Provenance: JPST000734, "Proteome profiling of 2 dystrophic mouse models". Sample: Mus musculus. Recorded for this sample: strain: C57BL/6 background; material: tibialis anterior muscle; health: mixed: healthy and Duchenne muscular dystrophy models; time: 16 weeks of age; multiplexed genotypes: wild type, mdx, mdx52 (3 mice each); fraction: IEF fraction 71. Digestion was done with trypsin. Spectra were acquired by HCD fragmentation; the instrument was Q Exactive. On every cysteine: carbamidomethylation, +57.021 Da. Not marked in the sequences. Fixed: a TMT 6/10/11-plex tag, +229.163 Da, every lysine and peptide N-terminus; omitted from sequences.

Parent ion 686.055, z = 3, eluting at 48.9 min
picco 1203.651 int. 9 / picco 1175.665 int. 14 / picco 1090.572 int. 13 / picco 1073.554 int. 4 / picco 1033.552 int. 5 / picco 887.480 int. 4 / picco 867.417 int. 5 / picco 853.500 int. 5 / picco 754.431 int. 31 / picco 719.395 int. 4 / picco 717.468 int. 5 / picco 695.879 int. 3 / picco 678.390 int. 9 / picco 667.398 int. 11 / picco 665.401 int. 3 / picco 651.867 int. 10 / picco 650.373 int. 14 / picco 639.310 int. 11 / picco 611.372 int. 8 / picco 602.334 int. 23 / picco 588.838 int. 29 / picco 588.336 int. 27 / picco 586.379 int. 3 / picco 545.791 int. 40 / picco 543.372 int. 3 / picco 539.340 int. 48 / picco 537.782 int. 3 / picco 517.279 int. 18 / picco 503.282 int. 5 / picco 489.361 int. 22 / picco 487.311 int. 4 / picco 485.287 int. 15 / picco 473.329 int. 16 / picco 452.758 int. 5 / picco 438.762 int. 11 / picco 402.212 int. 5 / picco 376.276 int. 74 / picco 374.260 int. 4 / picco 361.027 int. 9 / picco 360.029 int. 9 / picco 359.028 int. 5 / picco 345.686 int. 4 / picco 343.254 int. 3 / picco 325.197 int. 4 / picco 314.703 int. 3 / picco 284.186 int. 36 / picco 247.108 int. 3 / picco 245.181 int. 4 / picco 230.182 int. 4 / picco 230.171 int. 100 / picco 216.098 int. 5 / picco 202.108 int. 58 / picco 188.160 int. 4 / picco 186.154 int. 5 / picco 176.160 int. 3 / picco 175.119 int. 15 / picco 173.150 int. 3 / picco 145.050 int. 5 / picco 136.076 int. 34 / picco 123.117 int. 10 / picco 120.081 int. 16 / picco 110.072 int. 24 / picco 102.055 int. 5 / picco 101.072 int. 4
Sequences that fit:
1) LREFEEGLVSQYK (0.99)
Backbone bonds with an ion: 10 of 12
Protein: Nucleolar complex protein 3 homolog (Noc3l, Q8VI84)
Location: 293-305
Species: Mus musculus
Stretches of unproven order: R2-E3, F4-E5
Matched peaks: 376.276: y1 | 539.340: y2 | 667.398: y3 | 754.431: y4 | 853.500: y5 | 343.254: b1 | 314.703: b3(2+) | 452.758: b5(2+) | 1033.552: b6 | 517.279: b6(2+) | 1090.572: b7 | 545.791: b7(2+) | 1203.651: b8 | 602.334: b8(2+) | 651.867: b9(2+) | 650.373: y3-NH3 | 611.372: b3-NH3 | 887.480: b5-NH3 | 1073.554: b7-NH3 | 1175.665: a8 | 216.098: internal SQ | 101.072: Q immonium | 102.055: E immonium | 120.081: F immonium | 136.076: Y immonium | 230.171: whole tag